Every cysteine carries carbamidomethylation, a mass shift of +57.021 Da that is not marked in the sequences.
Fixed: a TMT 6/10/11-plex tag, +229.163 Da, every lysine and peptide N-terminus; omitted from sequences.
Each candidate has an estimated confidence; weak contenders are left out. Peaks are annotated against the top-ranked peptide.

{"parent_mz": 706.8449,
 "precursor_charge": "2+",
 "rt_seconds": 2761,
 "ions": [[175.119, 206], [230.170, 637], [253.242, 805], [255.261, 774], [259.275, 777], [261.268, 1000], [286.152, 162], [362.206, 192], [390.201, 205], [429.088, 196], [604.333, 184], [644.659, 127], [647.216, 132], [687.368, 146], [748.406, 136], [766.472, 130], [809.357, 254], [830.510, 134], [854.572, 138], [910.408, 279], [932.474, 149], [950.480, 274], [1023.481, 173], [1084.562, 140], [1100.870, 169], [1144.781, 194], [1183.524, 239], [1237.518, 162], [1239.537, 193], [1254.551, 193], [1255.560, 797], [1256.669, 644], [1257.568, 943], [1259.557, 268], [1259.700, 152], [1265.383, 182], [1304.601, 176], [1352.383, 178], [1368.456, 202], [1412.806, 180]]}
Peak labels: 175.119 = y1 +R | 809.357 = y7 | 910.408 = y8 +T | 1023.481 = y9 +L | 390.201 = b1 +C | 604.333 = b3 +LT | 950.480 = b7 | 286.152 = y2-NH3 | 687.368 = b4-H2O | 932.474 = b7-H2O | 362.206 = a1 | 230.170 = cleaved tag
Candidate sequences:
1. CLTTSASCQR (confidence 0.99)
Mods: only the fixed ones | Calculated mass: 1411.6751 Da | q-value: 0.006 | Neutral mass: 1411.675 Da | Residues the ladder does not order: T4-S7, C8-Q9

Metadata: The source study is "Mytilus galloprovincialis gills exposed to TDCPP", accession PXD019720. The sample derives from Mytilus galloprovincialis. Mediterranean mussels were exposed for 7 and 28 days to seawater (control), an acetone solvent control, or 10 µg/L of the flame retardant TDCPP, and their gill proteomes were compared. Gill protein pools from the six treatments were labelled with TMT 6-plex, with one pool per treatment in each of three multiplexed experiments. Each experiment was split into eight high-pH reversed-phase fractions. Recorded for this sample: run type: fraction series; material: gills; mixed conditions: control, solvent control (acetone) and TDCPP 10 µg/L at 7 and 28 days; extract: high pH reversed-phase peptide fraction; fraction: fraction 5. Digest: trypsin. Measurements were performed with LTQ Orbitrap Elite as the instrument.